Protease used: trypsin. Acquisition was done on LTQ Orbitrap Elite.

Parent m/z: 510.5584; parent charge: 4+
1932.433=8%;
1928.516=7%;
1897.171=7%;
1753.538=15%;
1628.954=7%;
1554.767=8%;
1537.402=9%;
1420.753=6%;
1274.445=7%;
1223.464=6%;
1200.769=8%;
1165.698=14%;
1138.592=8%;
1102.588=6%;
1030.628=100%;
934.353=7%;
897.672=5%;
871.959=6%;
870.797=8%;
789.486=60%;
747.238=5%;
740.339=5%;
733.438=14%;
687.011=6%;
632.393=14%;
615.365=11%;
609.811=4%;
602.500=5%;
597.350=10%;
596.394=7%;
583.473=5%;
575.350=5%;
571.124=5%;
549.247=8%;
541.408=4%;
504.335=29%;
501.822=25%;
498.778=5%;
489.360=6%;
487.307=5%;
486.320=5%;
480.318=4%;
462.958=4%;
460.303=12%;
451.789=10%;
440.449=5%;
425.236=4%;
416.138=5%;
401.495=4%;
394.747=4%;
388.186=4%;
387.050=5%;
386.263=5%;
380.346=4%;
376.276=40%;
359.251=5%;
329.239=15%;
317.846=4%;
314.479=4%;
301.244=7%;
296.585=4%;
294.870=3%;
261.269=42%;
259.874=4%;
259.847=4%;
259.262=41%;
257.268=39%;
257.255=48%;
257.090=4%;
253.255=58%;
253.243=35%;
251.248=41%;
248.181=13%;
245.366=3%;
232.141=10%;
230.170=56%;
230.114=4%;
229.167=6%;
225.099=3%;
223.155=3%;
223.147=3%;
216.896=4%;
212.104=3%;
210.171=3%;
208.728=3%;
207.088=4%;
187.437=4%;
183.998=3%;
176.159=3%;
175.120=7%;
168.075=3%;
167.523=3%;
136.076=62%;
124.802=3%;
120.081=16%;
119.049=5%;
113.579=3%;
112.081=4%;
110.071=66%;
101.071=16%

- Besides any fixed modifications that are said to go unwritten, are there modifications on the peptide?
  Yes - a TMT 6/10/11-plex tag on the N-terminus, a TMT 6/10/11-plex tag on K1 and a TMT 6/10/11-plex tag on K11.

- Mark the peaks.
  376.28,y1 +K(+229.16)
504.34,y2 +Q
632.39,y3 +Q
733.44,y4 +T
789.49,b3 +(+229.16)-K(+229.16)SD
451.79,b4++ +L
1030.63,b5 +Q
597.35,b6++ +Y
359.25,y1-NH3
486.32,y2-H2O
487.31,y2-NH3
615.37,y3-NH3
101.07,immonium Q
136.08,immonium Y
230.17,cleaved tag

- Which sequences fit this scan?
  #1 (+229.16)-K(+229.16)SDLQYITQQK(+229.16) (high)

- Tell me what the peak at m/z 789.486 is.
  The m/z 789.486 peak is b3, meaning the first 3 residues (KSD), charge 1+.

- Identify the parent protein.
  Elongation factor 2 (MGAL_10B026869, A0A8B6EYD8), residues 83 to 93.

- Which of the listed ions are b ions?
  b3, b4, b5 and b6.

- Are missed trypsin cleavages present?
  The peptide has 1, after K1.